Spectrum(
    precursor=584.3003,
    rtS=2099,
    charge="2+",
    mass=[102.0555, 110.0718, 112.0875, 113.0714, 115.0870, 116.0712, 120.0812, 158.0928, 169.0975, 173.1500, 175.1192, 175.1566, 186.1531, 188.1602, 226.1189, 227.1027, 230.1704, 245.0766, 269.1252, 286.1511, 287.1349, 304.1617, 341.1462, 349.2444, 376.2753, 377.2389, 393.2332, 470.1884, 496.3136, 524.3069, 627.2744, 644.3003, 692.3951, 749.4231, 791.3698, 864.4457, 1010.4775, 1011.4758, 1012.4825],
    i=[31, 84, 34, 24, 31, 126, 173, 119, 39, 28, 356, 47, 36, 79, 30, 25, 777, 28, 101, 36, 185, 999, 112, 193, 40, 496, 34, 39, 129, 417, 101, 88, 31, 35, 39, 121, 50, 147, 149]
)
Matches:
  (tmt)-FFPAGDER (confidence 0.99)
Chemical formula: C51[13C]4H79N12[15N]O15
Calculated mass: 1166.5923 Da
Mass error: -5.4 ppm
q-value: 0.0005
Source protein: Protein disulfide-isomerase (p4hb, A0A0R4IPV5)
Residues: 443-450
Protein's organism: Danio rerio
Neutral mass: 1166.586 Da
Order taken from the database: P3-A4
Fragment assignments:
102.06  Imm-E
112.09  Imm-R-NH3
120.08  Imm-F
158.09  y1-NH3+
169.10  PA internal
175.12  y1+
226.12  PAG internal
230.17  tag ion
245.08  DE internal
286.15  y2-H2O+
287.13  y2-NH3+
304.16  y2+
341.15  PAGD internal
349.24  a1+
377.24  b1+
470.19  PAGDE internal
496.31  a2+
524.31  b2+
627.27  y6-NH3+
644.30  y6+
692.40  b4+
749.42  b5+
791.37  y7+
864.45  b6+

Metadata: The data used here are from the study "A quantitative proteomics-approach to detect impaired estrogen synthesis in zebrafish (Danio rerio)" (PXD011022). The sample comes from Danio rerio. Sample conditions: material: liver; time: 21 days exposure. The sample was digested using trypsin. Acquisition was done on Q Exactive.